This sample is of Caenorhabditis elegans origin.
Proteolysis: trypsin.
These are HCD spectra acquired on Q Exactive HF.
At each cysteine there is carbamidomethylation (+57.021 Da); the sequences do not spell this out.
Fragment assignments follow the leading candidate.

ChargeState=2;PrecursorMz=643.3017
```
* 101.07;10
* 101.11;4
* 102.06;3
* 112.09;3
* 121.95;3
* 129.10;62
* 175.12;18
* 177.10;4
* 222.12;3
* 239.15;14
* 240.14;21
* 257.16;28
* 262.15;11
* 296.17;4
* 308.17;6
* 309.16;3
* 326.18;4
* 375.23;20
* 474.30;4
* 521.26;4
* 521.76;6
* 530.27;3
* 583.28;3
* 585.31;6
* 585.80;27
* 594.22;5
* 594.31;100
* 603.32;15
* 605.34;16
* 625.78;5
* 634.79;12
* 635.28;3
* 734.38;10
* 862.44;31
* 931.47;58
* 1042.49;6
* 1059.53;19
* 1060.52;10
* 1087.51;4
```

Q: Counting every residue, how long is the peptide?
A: 10 residues.

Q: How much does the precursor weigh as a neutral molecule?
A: The value is 1284.589 Da, the product of (m/z − 1.00728) and 2.

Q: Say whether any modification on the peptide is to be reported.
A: Yes - phosphorylation on S3.

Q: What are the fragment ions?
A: y1 +R 175.12, y2 +S 262.15, y3 +L 375.23, y4 +V 474.30, y5 +M 605.34, y6 +E 734.38, y7 +Q 862.44, b2 +KQ 257.16, y8-H3PO4 931.47, y9-H3PO4 1059.53, y9-H3PO4(2+) 530.27, b2-H2O 239.15, b2-NH3 240.14, b3-H3PO4 326.18, b5-H3PO4 583.28, a1 101.11, p-H3PO4(2+) 594.31, p-NH3(2+) 634.79, imm(Q) 101.07, imm(E) 102.06, imm(R-NH3) 112.09

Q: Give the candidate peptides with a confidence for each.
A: KQS(ph)QEMVLSR (prob. 0.99)

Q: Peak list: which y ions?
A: y1, y2, y3, y4, y5, y6 and y7.

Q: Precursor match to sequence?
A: The error is -0.7 ppm relative to the theoretical m/z of 643.3021.

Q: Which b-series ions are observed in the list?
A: b2.